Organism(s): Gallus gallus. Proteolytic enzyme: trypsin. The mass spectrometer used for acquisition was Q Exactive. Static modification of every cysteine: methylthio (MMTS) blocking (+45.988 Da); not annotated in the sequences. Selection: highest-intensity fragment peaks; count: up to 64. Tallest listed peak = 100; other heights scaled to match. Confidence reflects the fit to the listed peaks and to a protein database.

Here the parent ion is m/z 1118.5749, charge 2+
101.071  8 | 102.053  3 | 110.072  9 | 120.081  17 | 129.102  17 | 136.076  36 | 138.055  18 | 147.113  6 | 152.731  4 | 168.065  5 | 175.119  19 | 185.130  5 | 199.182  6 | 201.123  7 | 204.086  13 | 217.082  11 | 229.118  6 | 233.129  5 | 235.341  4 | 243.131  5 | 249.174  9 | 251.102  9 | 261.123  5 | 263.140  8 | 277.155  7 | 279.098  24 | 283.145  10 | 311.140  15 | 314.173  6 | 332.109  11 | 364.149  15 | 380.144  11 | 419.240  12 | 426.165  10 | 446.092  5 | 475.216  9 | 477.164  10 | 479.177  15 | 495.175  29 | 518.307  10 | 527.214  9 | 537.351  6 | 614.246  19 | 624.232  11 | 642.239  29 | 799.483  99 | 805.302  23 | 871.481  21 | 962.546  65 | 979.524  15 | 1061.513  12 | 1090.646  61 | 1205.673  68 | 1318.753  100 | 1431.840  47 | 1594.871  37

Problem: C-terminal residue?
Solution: F (phenylalanine).

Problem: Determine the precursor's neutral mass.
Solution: First m/z − 1.00728, then × 2: 2235.135 Da.

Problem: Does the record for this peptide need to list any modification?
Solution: No reportable modification.

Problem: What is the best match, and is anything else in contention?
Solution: YDTDFYILDKYPLAVRPF
Probability correct: 99%

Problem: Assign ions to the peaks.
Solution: {"y2": 263.140, "y3": 419.240, "y4": 518.307, "y7": 799.483, "y8": 962.546, "y9": 1090.646, "y10": 1205.673, "y11": 1318.753, "y12": 1431.840, "y14(2+)": 871.481, "y16(2+)": 979.524, "b2": 279.098, "b3": 380.144, "b4": 495.175, "b5": 642.239, "b6": 805.302, "b4-18": 477.164, "b5-18": 624.232, "a2": 251.102, "a5": 614.246, "int LA": 185.130, "int LD-28": 201.123, "int DT": 217.082, "int LD": 229.118, "int YP-28": 233.129, "int YP": 261.123, "int YI": 277.155, "int FY-28": 283.145, "int FY": 311.140, "int DTD": 332.109, "int TDF": 364.149, "int DFY": 426.165, "int DTDF": 479.177, "int TDFY": 527.214, "int PLAVR": 537.351, "F immonium": 120.081, "Y immonium": 136.076}

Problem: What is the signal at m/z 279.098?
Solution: m/z 279.098: b2, the first 2 residues (YD), charge 1+.

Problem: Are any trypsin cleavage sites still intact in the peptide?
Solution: Cleavage did not occur after K10; the total is 1.

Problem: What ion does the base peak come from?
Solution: Peak at m/z 1318.753, assigned y11: the last 11 residues (LDKYPLAVRPF), charge 1+.